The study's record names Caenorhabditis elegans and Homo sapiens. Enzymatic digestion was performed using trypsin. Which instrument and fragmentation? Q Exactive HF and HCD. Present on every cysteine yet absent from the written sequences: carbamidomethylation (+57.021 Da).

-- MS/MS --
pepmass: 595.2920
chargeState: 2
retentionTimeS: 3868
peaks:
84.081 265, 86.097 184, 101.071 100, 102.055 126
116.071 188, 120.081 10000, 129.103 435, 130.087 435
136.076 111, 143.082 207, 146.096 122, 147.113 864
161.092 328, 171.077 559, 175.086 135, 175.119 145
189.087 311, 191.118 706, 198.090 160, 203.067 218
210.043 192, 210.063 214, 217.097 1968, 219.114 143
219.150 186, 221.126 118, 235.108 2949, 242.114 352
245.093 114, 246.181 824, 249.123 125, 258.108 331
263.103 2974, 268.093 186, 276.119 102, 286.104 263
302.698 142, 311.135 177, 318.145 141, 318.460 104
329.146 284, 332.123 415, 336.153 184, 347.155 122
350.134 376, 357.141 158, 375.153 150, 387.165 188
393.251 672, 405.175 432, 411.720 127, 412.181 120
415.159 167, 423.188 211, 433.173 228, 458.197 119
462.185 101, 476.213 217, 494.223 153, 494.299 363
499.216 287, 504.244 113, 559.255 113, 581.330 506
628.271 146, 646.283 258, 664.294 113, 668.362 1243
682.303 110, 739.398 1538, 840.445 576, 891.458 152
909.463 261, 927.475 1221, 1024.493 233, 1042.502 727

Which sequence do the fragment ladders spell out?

For the precursor at m/z 595.2920 in charge state 2+, the neutral mass is 1188.569 Da.

y series from the C-terminal end, starting value H2O + H+ (19.018):
y1 147.113: +128.095 = K
y2 246.181: +99.068 = V
y3 393.251: +147.070 = F
y4 494.299: +101.048 = T
y5 581.330: +87.031 = S
y6 668.362: +87.032 = S
y7 739.398: +71.036 = A
y8 840.445: +101.047 = T
y9 927.475: +87.030 = S
y10 1042.502: +115.027 = D
Beyond the last y ion, up to the whole peptide (MH+): 147.07 = F

b series, read from the N-terminus, starting from a proton (1.007):
b2 263.103: +262.096 = a gap that fits D + F, or M + M (order open)
b3 350.134: +87.031 = S

The matched sequence, FDSTASSTFVK, has a theoretical mass of 1188.566 Da.

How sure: 99%
Annotation: 84.081 imm. K-NH3; 120.081 imm. F; 129.103 y1-H2O+; 130.087 y1-NH3+; 147.113 y1+; 161.092 internal-ST-CO; 171.077 internal-ST-H2O; 189.087 internal-ST; 203.067 internal-DS; 221.126 internal-TF-CO; 235.108 a2+; 245.093 b2-H2O+; 246.181 y2+; 249.123 internal-TF; 258.108 internal-SST-H2O; 263.103 b2+; 276.119 internal-SST; 318.145 internal-STF-H2O; 332.123 b3-H2O+; 336.153 internal-STF; 347.155 internal-STAS; 350.134 b3+; 375.153 internal-DSTA; 393.251 y3+; 411.720 y8-H2O++; 423.188 internal-SSTF; 433.173 b4-H2O+; 494.299 y4+; 581.330 y5+; 668.362 y6+; 739.398 y7+; 840.445 y8+; 909.463 y9-H2O+; 927.475 y9+; 1024.493 y10-H2O+; 1042.502 y10+